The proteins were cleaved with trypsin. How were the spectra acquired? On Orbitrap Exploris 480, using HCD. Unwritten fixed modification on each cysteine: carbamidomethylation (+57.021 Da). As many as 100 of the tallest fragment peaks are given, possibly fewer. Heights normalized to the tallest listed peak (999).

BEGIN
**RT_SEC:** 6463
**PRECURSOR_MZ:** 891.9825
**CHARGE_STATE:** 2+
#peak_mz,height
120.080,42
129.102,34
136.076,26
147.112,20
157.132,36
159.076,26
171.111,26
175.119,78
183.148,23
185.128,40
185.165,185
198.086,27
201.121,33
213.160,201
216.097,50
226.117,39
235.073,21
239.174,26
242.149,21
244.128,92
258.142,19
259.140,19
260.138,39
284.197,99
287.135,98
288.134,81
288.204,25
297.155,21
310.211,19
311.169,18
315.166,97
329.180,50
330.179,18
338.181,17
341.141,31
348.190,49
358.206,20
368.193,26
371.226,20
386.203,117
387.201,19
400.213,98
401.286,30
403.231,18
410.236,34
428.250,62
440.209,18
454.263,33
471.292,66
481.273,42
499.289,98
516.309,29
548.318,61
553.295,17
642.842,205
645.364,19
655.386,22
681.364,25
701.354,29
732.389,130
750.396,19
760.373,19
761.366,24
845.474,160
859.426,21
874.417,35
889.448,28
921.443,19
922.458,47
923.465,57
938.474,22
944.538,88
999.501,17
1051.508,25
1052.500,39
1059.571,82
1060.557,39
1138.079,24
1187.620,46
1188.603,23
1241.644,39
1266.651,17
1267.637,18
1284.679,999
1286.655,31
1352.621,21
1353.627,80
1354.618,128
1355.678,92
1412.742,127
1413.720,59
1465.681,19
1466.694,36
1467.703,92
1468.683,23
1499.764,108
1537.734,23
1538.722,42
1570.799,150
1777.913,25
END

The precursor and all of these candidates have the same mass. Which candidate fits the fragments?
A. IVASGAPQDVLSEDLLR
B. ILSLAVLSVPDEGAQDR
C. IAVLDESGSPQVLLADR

IVASGAPQDVLSEDLLR (A). Per candidate, the matched b and y ions number 22 for A, 1 for B and 5 for C.

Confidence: confident, 99%
Fragment ions:
* 159.076 = int. AS
* 171.111 = int. VA
* 175.119 = y1
* 185.165 = a2
* 198.086 = int. ASG-H2O
* 201.121 = int. LS
* 213.160 = b2
* 216.097 = int. ASG
* 226.117 = int. PQ
* 258.142 = int. VAS
* 284.197 = b3
* 287.135 = int. ASGA
* 288.204 = y2
* 297.155 = int. APQ
* 315.166 = int. VASG
* 371.226 = b4
* 401.286 = y3
* 410.236 = b5-H2O
* 428.250 = b5
* 471.292 = a6
* 481.273 = b6-H2O
* 499.289 = b6
* 516.309 = y4
* 553.295 = int. PQDVL
* 642.842 = y11++
* 645.364 = y5
* 732.389 = y6
* 750.396 = y14++
* 845.474 = y7
* 944.538 = y8
* 1059.571 = y9
* 1187.620 = y10
* 1266.651 = y11-H2O
* 1267.637 = b13
* 1284.679 = y11
* 1412.742 = y13
* 1499.764 = y14
* 1570.799 = y15